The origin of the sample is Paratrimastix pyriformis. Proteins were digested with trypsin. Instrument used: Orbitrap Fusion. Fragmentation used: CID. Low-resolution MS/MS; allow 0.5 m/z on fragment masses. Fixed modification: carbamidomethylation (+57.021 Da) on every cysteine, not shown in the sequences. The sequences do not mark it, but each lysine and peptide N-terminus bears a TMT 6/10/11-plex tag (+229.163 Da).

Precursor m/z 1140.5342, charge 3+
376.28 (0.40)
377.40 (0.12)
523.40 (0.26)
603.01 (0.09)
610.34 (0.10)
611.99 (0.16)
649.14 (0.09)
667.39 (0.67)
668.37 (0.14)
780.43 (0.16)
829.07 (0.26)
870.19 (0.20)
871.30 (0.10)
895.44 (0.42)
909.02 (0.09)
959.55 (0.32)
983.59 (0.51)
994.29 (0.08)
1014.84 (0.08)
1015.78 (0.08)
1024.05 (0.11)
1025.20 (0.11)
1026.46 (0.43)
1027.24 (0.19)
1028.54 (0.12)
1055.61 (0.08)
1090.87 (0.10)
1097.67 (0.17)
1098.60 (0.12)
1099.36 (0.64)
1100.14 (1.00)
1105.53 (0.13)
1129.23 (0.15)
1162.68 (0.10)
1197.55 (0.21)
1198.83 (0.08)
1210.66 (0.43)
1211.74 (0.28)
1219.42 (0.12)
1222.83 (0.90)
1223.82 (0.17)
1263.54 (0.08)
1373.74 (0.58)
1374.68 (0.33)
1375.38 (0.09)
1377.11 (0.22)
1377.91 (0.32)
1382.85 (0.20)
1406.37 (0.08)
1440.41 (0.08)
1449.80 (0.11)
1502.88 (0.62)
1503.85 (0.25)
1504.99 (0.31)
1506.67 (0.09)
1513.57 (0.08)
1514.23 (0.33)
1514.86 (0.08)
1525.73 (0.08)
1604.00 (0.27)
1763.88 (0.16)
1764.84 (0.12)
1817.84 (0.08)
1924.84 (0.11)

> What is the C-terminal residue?
K, lysine.

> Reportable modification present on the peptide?
None to report.

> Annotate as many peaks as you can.
376.28 (y1), 377.40 (y1 isotope), 523.40 (y2), 610.34 (y3), 611.99 (y9++), 667.39 (y4), 668.37 (y4 isotope), 780.43 (y5), 829.07 (y12++), 895.44 (y6), 909.02 (y13++), 959.55 (y14++), 983.59 (b6), 1024.05 (y15++), 1026.46 (y7), 1097.67 (b7), 1098.60 (b7 isotope), 1099.36 (b15++), 1105.53 (y16++), 1197.55 (b17++), 1210.66 (b8), 1211.74 (b8 isotope), 1219.42 (y18++), 1222.83 (y9), 1223.82 (y9 isotope), 1263.54 (b18++), 1373.74 (b9), 1374.68 (b9 isotope), 1377.11 (b20++), 1382.85 (y10), 1440.41 (b22-H2O++), 1502.88 (b10), 1503.85 (b10 isotope), 1514.23 (y23++), 1604.00 (b11), 1763.88 (b12), 1764.84 (b12 isotope)

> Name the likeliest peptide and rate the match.
YAENYLNLYETCCNCPVMDIGSFK, probability 0.99